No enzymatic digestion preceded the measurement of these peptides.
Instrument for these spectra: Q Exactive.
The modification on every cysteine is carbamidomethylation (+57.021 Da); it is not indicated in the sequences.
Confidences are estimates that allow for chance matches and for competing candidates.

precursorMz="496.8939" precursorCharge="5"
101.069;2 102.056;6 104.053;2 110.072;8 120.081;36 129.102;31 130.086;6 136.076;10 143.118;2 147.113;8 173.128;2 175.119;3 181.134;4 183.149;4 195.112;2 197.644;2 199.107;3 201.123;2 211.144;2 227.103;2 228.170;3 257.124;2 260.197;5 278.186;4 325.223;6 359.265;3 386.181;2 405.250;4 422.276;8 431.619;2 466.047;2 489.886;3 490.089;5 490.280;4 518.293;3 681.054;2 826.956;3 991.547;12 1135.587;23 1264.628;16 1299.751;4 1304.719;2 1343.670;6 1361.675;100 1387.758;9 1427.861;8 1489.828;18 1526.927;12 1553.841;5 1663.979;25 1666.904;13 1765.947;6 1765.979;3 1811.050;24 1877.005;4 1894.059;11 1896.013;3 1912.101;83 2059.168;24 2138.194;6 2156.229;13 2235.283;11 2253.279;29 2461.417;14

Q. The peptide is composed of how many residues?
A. A total of 21 residues.

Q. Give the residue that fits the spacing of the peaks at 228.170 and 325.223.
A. Gap of 97.053 observed, consistent with residue mass 97.053 for proline (P).

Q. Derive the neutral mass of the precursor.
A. (m/z − 1.00728) × 5 = 2479.433 Da.

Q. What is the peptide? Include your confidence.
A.
1. KVPPFTFHVKKIREGEVEVLK	0.99

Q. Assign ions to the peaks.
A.
immonium E	102.056
immonium H	110.072
immonium F	120.081
y1-H2O	129.102
y1-NH3	130.086
y1	147.113
int(PP)	195.112
b2-NH3	211.144
b2	228.170
y2	260.197
b3	325.223
y3	359.265
int(TFH)	386.181
b4-NH3	405.250
b4	422.276
b9-H2O²⁺	518.293
y11	1299.751
y12	1427.861
y13	1526.927
y14	1663.979
y15	1811.050
b16	1894.059
y16	1912.101
y17	2059.168
y18-H2O	2138.194
y18	2156.229
y19-H2O	2235.283
y19	2253.279